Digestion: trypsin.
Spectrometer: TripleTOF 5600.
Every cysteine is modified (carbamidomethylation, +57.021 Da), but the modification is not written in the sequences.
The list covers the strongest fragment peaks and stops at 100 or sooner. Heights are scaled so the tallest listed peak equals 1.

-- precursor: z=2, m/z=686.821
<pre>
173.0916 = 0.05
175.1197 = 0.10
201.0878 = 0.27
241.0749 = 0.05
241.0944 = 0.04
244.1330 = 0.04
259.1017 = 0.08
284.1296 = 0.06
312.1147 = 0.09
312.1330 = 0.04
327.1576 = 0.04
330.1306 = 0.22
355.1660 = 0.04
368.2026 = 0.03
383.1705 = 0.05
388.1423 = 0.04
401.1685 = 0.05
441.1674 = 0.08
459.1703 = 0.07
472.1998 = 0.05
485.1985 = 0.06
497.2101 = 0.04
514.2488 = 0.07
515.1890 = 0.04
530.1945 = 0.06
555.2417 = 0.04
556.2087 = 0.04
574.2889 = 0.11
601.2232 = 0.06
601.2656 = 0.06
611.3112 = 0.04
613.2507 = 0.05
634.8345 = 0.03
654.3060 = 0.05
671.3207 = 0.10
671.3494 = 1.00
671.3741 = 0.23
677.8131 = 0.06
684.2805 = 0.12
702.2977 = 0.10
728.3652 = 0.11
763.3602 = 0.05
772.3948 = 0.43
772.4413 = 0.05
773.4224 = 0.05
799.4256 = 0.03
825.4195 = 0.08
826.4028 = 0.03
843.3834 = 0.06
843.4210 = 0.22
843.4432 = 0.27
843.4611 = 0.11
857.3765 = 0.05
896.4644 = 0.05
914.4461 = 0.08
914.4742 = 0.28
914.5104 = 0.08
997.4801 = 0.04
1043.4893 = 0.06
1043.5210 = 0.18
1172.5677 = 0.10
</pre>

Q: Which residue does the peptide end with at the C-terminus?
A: It is arginine (R).

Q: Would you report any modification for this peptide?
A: None to report.

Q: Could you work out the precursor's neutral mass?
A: 1371.627 Da, found by subtracting 1.00728 from the m/z and multiplying the difference by 2.

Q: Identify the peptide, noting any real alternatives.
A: AEEEAATPGGGVER
Estimated confidence: almost certain, 99%

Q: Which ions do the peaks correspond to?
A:
175.1197  y1 +R
574.2889  y6
671.3494  y7 +P
772.3948  y8 +T
843.4210  y9 +A
914.4742  y10 +A
1043.5210  y11 +E
1172.5677  y12 +E
201.0878  b2 +AE
330.1306  b3 +E
459.1703  b4 +E
702.2977  b7 +AAT
825.4195  y9-H2O
826.4028  y9-NH3
896.4644  y10-H2O
312.1147  b3-H2O
441.1674  b4-H2O
684.2805  b7-H2O
173.0916  a2
677.8131  precursor-H2O 2+
401.1685  int. EEAA